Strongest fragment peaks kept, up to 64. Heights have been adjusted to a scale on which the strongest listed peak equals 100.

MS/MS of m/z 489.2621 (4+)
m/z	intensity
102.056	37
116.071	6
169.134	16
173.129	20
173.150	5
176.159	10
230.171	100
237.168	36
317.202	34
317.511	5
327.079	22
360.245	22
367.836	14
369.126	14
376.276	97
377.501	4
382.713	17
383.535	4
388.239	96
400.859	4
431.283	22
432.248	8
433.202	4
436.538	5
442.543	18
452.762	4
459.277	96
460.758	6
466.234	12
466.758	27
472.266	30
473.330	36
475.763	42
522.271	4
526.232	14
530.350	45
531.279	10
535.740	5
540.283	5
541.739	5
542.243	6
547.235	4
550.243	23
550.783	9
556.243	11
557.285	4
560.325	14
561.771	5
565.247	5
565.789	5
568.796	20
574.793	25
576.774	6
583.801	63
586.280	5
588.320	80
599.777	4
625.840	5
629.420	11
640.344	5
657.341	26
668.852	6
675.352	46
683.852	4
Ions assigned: no assignments
Proposed peptides: unassigned
Observed mass: 1953.019 Da

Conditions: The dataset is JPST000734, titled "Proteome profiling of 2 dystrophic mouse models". The sample was taken from Mus musculus. Recorded for this sample: strain: C57BL/6 background; material: tibialis anterior muscle; health: mixed: healthy and Duchenne muscular dystrophy models; time: 80 weeks of age; multiplexed genotypes: wild type, mdx, mdx52 (3 mice each); fraction: IEF fraction 51. The enzyme used for digestion was trypsin. Instrument = Q Exactive; fragmentation = HCD.